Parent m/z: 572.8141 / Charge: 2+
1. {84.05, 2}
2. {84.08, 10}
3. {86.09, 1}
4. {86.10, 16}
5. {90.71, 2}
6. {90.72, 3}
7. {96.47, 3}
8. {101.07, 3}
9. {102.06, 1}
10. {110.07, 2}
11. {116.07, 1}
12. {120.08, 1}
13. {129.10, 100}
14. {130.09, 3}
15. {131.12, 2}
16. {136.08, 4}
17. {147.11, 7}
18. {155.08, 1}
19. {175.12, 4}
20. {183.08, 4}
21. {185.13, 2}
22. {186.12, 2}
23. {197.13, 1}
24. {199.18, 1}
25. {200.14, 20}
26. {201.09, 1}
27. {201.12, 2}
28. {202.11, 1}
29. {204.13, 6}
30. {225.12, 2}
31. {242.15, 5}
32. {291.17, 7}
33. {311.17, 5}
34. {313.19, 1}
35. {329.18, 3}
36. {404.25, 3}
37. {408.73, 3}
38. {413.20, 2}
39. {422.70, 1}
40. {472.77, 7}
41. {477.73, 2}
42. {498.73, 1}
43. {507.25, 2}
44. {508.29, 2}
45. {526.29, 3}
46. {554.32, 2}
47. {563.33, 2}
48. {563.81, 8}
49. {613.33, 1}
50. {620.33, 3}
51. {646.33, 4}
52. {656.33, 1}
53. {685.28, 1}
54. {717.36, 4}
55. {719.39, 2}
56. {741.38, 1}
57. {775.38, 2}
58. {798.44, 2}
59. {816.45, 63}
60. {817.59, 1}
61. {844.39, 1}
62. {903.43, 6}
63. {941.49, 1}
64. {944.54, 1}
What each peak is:
* 147.11 = y1 +K
* 204.13 = y2 +G
* 291.17 = y3 +S
* 404.25 = y4 +L
* 620.33 = y6 +SE
* 719.39 = y7 +V
* 816.45 = y8 +P
* 408.73 = y8++
* 944.54 = y9 +K
* 472.77 = y9++
* 508.29 = y10++ +A
* 201.09 = b2 +[Acetyl]-SA
* 329.18 = b3 +K
* 741.38 = b7
* 941.49 = b9 +LS
* 129.10 = y1-H2O
* 130.09 = y1-NH3
* 186.12 = y2-H2O
* 798.44 = y8-H2O
* 183.08 = b2-H2O
* 311.17 = b3-H2O
* 102.06 = a1
* 563.81 = prec-H2O++
* 197.13 = internal PV
* 200.14 = internal AK
* 201.12 = internal LS
* 413.20 = internal PVSE
* 84.05 = imm(E-H2O)
* 84.08 = imm(K-NH3)
* 86.10 = imm(L/I)
Peptide call: [Acetyl]-SAKPVSELSGK - 0.99
PTMs: acetylation on the N-terminus
Intensity explained: 80%
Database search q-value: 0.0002
Source protein: ATP-citrate synthase (WBGene00276589, A0A2A6B4Z6)
Position in protein: 2-12
Taxon: Pristionchus pacificus
Stretches of unproven order: S6-E7

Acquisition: The study covers Caenorhabditis briggsae and Pristionchus pacificus. Recorded for this sample: material: whole animals (gravid adults); genotype: wild type; treatment: IgG control (rabbit IgG); time: adult; extract: immunoprecipitation. Cleavage enzyme: trypsin. Spectra were acquired by HCD fragmentation; the instrument was Q Exactive Plus.